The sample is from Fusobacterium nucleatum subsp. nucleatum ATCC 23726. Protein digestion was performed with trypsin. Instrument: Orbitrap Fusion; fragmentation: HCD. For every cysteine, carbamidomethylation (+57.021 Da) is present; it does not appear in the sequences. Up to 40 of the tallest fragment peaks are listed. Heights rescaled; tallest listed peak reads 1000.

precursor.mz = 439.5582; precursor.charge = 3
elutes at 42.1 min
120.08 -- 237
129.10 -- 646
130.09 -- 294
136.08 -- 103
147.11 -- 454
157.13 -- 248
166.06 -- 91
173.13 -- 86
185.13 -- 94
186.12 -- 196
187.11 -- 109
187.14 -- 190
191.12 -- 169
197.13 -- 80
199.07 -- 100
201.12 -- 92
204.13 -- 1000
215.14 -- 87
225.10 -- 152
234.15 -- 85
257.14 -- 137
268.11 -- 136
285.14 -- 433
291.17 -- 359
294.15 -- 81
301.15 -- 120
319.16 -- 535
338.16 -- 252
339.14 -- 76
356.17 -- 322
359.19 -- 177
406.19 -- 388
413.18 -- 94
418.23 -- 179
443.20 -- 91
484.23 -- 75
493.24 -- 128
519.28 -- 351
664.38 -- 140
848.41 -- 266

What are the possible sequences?
IAFHSNQTVDGK (confident, 99%)

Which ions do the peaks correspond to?
ion	m/z
imm(F)	120.08
y1-18	129.10
y1-17	130.09
y1	147.11
a2	157.13
internal-TV-28	173.13
b2	185.13
y2-18	186.12
y2-17	187.11
internal-TV	201.12
y2	204.13
internal-HS	225.10
internal-FH-28	257.14
internal-FH	285.14
y3-18	301.15
y3	319.16
internal-HSN	339.14
internal-AFH	356.17
y4	418.23
internal-AFHS	443.20
y9-18^2	484.23
y9^2	493.24
y5	519.28
y8	848.41

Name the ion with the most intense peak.
The ion observed at m/z 204.13 is y2. It represents the last 2 residues (GK), charge 1+.